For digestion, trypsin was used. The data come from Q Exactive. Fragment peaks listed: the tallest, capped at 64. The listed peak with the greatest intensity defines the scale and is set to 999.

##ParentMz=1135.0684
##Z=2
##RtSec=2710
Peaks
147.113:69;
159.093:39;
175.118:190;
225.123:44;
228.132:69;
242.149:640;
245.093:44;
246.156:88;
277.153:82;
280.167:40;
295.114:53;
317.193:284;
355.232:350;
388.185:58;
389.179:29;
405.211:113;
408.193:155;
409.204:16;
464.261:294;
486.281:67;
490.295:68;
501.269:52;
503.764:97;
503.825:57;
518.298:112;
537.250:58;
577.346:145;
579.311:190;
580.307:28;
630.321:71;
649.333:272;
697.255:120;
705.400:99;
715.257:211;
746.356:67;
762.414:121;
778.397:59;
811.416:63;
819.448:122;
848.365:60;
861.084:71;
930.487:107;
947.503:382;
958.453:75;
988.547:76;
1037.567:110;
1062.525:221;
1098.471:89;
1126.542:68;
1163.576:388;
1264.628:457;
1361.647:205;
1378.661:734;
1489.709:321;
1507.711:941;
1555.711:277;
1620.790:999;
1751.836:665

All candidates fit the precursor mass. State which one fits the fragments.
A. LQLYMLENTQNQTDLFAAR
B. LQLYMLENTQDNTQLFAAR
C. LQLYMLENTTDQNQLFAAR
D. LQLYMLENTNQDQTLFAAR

Answer: C

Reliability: 99%
Annotated peaks: y14 (1620.790), y13 (1507.711), y12 (1378.661), y15 (1751.836), b2 (242.149), y11 (1264.628), y10 (1163.576), y8 (947.503), b3 (355.232), y13-H2O (1489.709), y4 (464.261), y3 (317.193), b5 (649.333), y9 (1062.525), y12-NH3 (1361.647), y1 (175.118), LYM internal (408.193), y5 (577.346), y7 (819.448), b6 (762.414), QLY internal (405.211), b4 (518.298), y8-NH3 (930.487), y6 (705.400), y2 (246.156), LY internal (277.153), precursor-NH3++ (1126.542), b4-NH3 (501.269), b2-NH3 (225.123)